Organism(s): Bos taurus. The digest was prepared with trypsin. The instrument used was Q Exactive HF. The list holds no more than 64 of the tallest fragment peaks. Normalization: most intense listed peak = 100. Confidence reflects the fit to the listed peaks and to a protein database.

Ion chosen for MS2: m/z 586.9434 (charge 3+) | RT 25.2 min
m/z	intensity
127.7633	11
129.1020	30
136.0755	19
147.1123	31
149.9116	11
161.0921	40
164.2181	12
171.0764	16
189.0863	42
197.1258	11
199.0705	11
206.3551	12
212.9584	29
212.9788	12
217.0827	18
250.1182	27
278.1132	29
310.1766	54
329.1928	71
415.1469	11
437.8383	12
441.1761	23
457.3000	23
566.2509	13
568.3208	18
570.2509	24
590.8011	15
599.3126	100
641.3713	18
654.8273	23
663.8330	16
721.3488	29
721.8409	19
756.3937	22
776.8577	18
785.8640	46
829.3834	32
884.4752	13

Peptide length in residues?
16 residues.

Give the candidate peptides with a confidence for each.
TSEDEPSEKDALQPGR
Confidence in the match: 99%

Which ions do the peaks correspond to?
m/z 161.0921: a2
m/z 171.0764: b2-H2O
m/z 189.0863: b2
m/z 199.0705: int SE-H2O
m/z 217.0827: int SE
m/z 329.1928: y3
m/z 415.1469: b4-H2O
m/z 590.8011: y11-NH3 2+
m/z 599.3126: y11 2+
m/z 641.3713: y6
m/z 654.8273: y12-H2O 2+
m/z 663.8330: y12 2+
m/z 721.3488: y13 2+
m/z 756.3937: y7
m/z 776.8577: y14-H2O 2+
m/z 785.8640: y14 2+
m/z 829.3834: y15 2+

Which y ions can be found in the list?
y3, y6, y7, y11, y12, y13, y14 and y15.

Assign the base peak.
m/z: 599.3126 | Ion: y11 2+ | Description: the last 11 residues (PSEKDALQPGR), charge 2+